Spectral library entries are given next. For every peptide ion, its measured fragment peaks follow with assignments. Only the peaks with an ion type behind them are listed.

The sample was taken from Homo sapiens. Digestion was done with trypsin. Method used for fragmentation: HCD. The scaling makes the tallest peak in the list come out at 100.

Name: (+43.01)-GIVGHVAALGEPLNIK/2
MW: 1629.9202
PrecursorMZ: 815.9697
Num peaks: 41
110.071 100 imm H
129.102 23 y1-H2O
130.086 21 y1-NH3
147.113 42 y1
167.093 32 int(GH-CO)
183.149 20 int(PL-CO)
186.124 18 a2
195.088 33 int(GH)
200.139 19 int(LN-CO)
209.140 17 int(HV-CO)
211.144 19 int(PL)
214.119 51 b2
228.134 12 int(LN)
237.135 15 int(HV)
260.197 24 y2
284.124 8 int(GEP)
294.156 43 int(VGH)
313.187 24 b3
325.187 83 int(PLN)
357.214 20 y3-NH3
365.194 13 int(GHVA)
370.209 17 b4
374.240 38 y3
393.225 8 int(VGHV)
438.271 21 int(PLNI)
479.273 38 a5
507.268 84 b5
567.350 14 y5-NH3
578.341 12 a6
584.377 97 y5
606.336 49 b6
677.374 36 b7
748.411 39 b8
770.443 23 y7
861.497 18 b9
883.528 14 y8
918.518 13 b10
954.562 15 y9
1025.600 32 y10
1047.559 42 b11
1124.669 14 y11
Confidence in the match: secure